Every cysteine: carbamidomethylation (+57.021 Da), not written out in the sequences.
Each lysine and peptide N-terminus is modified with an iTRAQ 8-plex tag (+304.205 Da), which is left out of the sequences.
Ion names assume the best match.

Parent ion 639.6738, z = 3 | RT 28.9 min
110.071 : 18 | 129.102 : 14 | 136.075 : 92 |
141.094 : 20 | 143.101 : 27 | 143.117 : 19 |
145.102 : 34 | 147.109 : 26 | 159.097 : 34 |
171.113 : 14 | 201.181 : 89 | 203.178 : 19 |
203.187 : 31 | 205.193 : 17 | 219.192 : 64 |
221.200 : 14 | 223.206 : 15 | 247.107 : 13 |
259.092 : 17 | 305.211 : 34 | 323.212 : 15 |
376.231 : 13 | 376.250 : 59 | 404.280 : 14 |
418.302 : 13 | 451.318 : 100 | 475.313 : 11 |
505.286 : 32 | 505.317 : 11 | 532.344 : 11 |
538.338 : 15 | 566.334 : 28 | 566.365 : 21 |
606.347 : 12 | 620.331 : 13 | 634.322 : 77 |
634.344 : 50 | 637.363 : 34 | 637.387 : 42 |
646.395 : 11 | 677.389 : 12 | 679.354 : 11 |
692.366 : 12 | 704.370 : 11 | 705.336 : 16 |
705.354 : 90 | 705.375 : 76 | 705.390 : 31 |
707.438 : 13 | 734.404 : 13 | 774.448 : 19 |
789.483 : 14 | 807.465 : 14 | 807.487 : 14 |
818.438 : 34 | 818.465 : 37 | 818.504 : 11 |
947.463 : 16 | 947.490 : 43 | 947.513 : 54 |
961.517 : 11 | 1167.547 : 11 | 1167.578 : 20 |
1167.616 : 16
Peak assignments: 451.318 y1+ | 566.334 y2+ | 637.387 y3+ | 807.487 y5+ | 376.250 b1+ | 505.286 b2+ | 634.344 b3+ | 705.375 b4+ | 818.465 b5+ | 947.490 b6+ | 1167.578 b8+ | 789.483 y5-H2O+ | 606.347 a3+ | 136.075 imm. Y | 305.211 tag ion
Ranked matches:
1) AEEAIEYGLADK, 0.99
Mods: only the fixed ones; Mass error: -18.6 ppm; Bond coverage: 11 of 11; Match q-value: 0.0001

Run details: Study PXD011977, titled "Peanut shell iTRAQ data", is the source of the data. Source species: Arachis hypogaea. Recorded for this sample: run type: fraction series; material: shell; extract: high-pH reversed-phase peptide fraction; itraq channels: mixed treatment conditions. Enzyme: trypsin. MS/MS acquired on TripleTOF 5600.